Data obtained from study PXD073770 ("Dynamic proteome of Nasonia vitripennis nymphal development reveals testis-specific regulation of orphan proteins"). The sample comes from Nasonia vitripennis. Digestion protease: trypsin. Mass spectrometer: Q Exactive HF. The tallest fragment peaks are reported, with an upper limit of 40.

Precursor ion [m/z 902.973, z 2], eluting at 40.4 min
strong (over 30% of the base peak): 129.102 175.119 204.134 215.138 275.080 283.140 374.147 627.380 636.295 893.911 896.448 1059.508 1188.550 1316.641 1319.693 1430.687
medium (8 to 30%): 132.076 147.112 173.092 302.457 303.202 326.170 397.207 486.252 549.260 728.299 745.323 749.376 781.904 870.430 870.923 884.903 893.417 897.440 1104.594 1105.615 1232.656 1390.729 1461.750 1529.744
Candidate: EITAASQSDFKPQVVGK 99%
Formula: C79H129N21O27 | Share of listed intensity explained: 31% | Bonds covered: 10 of 16 | Order not fixed by the main ion series: E1-I2, S8-K11, P12-V14
Fragment ions:
129.102 y1-H2O
147.112 y1
204.134 y2
215.138 a2
303.202 y3
326.170 b3-H2O
397.207 b4-H2O
486.252 b5
627.380 y6
781.904 y15^2
1104.594 y10
1232.656 y11
1319.693 y12
1390.729 y13
1461.750 y14